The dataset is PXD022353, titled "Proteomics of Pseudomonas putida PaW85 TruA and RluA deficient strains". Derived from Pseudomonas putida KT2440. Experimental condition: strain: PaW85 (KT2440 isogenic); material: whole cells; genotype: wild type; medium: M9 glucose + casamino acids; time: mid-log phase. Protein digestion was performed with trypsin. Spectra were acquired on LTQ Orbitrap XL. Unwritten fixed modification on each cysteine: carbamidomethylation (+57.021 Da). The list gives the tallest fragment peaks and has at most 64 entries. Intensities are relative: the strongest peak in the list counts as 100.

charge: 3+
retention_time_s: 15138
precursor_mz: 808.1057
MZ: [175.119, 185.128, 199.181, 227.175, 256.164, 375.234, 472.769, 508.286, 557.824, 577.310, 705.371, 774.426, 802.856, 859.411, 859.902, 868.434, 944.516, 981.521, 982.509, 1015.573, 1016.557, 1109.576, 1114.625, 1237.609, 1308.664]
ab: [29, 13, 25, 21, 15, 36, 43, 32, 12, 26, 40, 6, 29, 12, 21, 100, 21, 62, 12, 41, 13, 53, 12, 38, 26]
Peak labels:
y1: 175.119
y3: 375.234
y5: 577.310
y6: 705.371
y7: 868.434
y8: 981.521
y9: 1109.576
y11: 1308.664
b7: 774.426
b9: 944.516
b9^2+: 472.769
b10: 1015.573
b10^2+: 508.286
b11: 1114.625
b11^2+: 557.824
internal IL-CO: 199.181
internal IL: 227.175
Proposed peptides:
* QAHQPVILGAVAQQLYQAMSLR: 0.99
Modified residues: none | Elemental formula: C107H176N32O30S | Precursor error: +0.1 ppm | Intensity explained: 79% | From protein: 3-hydroxyisobutyrate dehydrogenase (mmsB, Q88E02) | Organism: Pseudomonas putida | Stretches of unproven order: Q1-I7, L8-G9, A12-Q13, A18-M19, S20-L21